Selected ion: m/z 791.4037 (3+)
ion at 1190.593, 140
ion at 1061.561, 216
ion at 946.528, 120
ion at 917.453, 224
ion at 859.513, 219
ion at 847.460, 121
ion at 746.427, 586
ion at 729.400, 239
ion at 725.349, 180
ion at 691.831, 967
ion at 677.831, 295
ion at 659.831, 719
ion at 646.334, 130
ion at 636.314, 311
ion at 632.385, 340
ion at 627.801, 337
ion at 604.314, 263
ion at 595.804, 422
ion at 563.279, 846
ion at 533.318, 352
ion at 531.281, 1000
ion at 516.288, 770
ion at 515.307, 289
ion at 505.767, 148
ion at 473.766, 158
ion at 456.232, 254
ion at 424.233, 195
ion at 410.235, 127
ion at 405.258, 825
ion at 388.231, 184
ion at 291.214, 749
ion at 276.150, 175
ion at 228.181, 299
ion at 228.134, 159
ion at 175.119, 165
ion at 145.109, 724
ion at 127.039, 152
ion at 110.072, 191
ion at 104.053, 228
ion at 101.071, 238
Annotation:
- 291.21: y1 +K[iTRAQ4plex]
- 405.26: y2 +N
- 533.32: y3 +Q
- 632.39: y4 +V
- 746.43: y5 +N
- 859.51: y6 +L
- 276.15: b1 +[iTRAQ4plex]-M
- 456.23: b5^2
- 505.77: b6^2 +V
- 563.28: b7^2 +D
- 627.80: b8^2 +E
- 691.83: b9^2 +Q
- 388.23: y2-17
- 515.31: y3-18
- 516.29: y3-17
- 729.40: y5-17
- 847.46: b5-64
- 946.53: b6-64
- 1190.59: b8-64
- 228.13: internal LN
- 636.31: internal SM[Oxidation]K[iTRAQ4plex]E
- 101.07: imm(Q)
- 104.05: imm(M)
- 145.11: cleaved tag
Proposed sequence: [iTRAQ4plex]-MSM[Oxidation]K[iTRAQ4plex]EVDEQMLNVQNK[iTRAQ4plex] - favoured; alternatively [iTRAQ4plex]-M[Oxidation]SMK[iTRAQ4plex]EVDEQMLNVQNK[iTRAQ4plex] - outside chance
Too few site-determining ions to place the modification firmly.
Precursor neutral mass: 2371.189 Da

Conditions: The sample analysed here came from Mus musculus. Conditions of this sample: material: primary astrocytes; extract: singly phosphorylated peptides; fraction: 2. Digestion was done with trypsin. Data acquired on Q Exactive.